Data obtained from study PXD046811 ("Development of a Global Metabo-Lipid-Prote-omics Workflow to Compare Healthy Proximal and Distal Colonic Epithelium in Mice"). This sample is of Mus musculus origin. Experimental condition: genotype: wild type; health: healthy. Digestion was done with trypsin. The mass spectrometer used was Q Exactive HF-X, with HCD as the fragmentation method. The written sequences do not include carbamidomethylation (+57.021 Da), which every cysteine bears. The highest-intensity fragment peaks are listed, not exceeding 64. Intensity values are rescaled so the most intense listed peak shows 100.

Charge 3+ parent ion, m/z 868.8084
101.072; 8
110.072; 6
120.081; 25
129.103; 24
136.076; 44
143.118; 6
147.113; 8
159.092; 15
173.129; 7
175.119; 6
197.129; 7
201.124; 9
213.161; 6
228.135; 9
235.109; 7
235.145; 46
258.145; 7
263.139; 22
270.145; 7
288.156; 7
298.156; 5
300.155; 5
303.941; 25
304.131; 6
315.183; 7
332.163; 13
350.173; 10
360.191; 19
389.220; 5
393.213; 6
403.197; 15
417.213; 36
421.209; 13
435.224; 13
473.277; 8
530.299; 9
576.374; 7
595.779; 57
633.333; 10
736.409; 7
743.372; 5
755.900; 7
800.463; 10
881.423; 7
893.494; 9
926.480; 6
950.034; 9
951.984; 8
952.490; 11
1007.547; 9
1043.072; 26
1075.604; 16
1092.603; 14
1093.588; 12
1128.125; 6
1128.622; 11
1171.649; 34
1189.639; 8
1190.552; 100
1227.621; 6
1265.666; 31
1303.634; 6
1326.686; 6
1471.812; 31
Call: VYSAVADLWKPWLGEEAISTLKK
Probability: 0.99
Competing matches: none in contention
Modifications: none
Elemental formula: C123H190N28O34
Calculated monoisotopic mass: 2603.3999 Da
Precursor error: +1.3 ppm
Matched intensity: 45%
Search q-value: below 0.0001
Residues whose order the peaks leave open: V1-Y2, P11-L13, G14-I18, S19-K22
Ion assignments: 235.145 a2; 136.076 immonium Y; 1171.649 y21^2; 1471.812 y13; 1043.072 y18^2; 129.103 y1-H2O; 263.139 b2; 1075.604 y10; 403.197 b4-H2O; 159.092 immonium W; 1092.603 y19^2; 332.163 b3-H2O; 421.209 b4; 1128.622 y20^2 M+1; 800.463 y14^2; 350.173 b3; 950.034 y16^2; 893.494 y15^2; 1007.547 y17^2; 147.113 y1; 736.409 y13^2; 576.374 y5; 258.145 int(SAV); 393.213 a4; 1128.125 y20^2; 300.155 int(ADL)
Another precursor seems to contribute: SISFIPPDGEFELMR (2+), giving 175.119 y1; 201.124 b2; 288.156 b3; 435.224 b4; 881.423 y7; 1190.552 y10; 1303.634 y11